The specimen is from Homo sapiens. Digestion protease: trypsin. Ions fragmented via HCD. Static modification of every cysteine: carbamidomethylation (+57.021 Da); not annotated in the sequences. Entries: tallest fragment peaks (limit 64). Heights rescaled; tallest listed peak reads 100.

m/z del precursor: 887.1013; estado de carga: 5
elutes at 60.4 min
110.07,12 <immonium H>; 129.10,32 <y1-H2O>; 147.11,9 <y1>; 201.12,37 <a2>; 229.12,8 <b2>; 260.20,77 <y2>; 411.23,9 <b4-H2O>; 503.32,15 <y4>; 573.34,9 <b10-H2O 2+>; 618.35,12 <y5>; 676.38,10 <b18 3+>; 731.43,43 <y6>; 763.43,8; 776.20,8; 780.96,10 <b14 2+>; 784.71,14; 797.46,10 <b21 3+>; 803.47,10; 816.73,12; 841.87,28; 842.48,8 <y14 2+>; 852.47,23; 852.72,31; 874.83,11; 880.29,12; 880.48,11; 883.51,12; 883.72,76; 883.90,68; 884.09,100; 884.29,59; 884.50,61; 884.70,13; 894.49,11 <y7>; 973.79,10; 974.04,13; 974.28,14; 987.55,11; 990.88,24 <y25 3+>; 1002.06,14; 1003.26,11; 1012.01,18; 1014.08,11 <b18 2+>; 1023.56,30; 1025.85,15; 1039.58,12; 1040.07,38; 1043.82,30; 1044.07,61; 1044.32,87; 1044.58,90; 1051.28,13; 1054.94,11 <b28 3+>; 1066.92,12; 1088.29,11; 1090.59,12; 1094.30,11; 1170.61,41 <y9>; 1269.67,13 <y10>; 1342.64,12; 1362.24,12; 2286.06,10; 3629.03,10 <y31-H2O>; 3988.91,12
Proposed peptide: EVSLLKDLKHANIVTLHDIIHTEKSLTLVFEYLDKDLK
Certainty: fairly high
Next best: none close
Chemical formula: C203H332N50O60
Theoretical neutral mass: 4430.4465 Da
Share of listed intensity explained: 27%
Bonds covered: 14 of 37
Source protein: Cyclin-dependent kinase 16 (CDK16, Q00536)
Location: 211-248
Taxon: Homo sapiens